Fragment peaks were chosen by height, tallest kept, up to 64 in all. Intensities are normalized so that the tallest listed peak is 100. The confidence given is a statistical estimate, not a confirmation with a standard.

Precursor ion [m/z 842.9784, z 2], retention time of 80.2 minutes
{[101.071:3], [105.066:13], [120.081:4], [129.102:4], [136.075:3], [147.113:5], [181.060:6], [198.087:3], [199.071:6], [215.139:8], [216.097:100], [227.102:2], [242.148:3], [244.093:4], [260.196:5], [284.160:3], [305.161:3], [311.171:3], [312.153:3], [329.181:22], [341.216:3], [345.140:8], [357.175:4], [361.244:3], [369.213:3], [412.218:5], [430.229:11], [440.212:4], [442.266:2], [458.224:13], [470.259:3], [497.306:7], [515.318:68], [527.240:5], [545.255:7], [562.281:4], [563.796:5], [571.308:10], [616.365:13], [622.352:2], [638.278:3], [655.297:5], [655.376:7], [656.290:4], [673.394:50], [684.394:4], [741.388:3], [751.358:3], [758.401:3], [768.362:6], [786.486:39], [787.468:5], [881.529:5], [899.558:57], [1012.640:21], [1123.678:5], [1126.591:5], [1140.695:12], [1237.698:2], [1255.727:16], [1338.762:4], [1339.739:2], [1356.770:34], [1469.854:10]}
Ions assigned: 147.113 = y1 | 260.196 = y2 | 361.244 = y3 | 515.318 = y5 | 616.365 = y6 | 899.558 = y9 | 1012.640 = y10 | 1140.695 = y11 | 1255.727 = y12 | 1356.770 = y13 | 1469.854 = y14 | 216.097 = b2 | 329.181 = b3 | 430.229 = b4 | 545.255 = b5 | 129.102 = y1-H2O | 497.306 = y5-H2O | 655.376 = y7-H2O | 1123.678 = y11-NH3 | 1338.762 = y13-H2O | 1339.739 = y13-NH3 | 198.087 = b2-H2O | 199.071 = b2-NH3 | 311.171 = b3-H2O | 312.153 = b3-NH3 | 412.218 = b4-H2O | 527.240 = b5-H2O | 655.297 = b6-H2O | 656.290 = b6-NH3 | 215.139 = internal IT | 242.148 = internal QI | 244.093 = internal DQ | 345.140 = internal TDQ | 357.175 = internal DQI | 369.213 = internal IGTP | 458.224 = internal QITD | 470.259 = internal DQII | 101.071 = immonium Q
Likeliest peptide: SQITDQIIIGTPGTLK
Posterior probability: 99%
Modifications: none
Molecular formula: C74H129N19O25
Precursor mass error: +0.9 ppm
Cleavages seen: 11 of 15
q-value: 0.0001
Source protein: RNA helicase (AXG93_1923s1700, A0A176VDJ7)
Taxon: Marchantia polymorpha

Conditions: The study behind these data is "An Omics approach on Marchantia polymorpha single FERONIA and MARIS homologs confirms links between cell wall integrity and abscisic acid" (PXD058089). The sample was sourced from Marchantia polymorpha. Recorded for this sample: run type: fraction series; material: thallus with rhizoids; pooled conditions: Tak-1, Tak-2, Mpfer-1, Mpmri-1; extract: strong cation exchange fractionation; fraction: SCX fraction 5. The sample was digested using trypsin. MS2 spectra: HCD, acquired on Q Exactive Plus.